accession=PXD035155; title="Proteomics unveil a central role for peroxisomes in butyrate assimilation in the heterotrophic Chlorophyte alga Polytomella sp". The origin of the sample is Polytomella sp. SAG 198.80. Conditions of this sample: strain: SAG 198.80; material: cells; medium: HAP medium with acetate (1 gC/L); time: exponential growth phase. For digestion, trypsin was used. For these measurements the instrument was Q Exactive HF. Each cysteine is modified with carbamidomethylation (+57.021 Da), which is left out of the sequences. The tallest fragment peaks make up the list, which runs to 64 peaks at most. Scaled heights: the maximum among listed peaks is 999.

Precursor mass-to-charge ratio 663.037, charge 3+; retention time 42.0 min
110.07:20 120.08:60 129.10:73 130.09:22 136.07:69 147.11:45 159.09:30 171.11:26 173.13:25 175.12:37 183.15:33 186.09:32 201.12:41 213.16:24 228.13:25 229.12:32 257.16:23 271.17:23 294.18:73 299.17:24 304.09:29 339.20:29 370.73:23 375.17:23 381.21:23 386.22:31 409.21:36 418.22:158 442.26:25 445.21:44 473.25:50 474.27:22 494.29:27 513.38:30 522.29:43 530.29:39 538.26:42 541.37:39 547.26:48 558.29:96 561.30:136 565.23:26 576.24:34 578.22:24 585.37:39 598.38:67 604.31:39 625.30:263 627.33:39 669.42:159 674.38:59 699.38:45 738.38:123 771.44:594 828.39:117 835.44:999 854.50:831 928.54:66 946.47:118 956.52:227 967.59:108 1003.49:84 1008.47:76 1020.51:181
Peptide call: KVTVLGAAGGIGQPLSM[+15.9949]LMK
Reliability: possible
Runners-up: KVTVLGAAGGIGQPLSMLM[+15.9949]K (possible)
Neutral mass: 1986.089 Da
Marked peaks, assuming the first: y1 147.11, y4 538.26, y5 625.30, y6 738.38, y7 835.44, y7^2+ 418.22, y9 1020.51, b5 541.37, b6 598.38, b7 669.42, b8^2+ 370.73, b10 854.50, b11 967.59, y1-18 129.10, y1-17 130.09, y4-64 474.27, y5-64 561.30, y6-64 674.38, y7-64 771.44, y7-64^2+ 386.22, y7-18^2+ 409.21, y8-17 946.47, y8-18^2+ 473.25, y9-64 956.52, y9-17 1003.49, y10-18^2+ 558.29, internal LG 171.11, internal VT-28 173.13, internal GQ 186.09, internal VT 201.12, internal VL 213.16, internal GGI 228.13, internal IGQ 299.17, internal PLSM[+15.9949] 445.21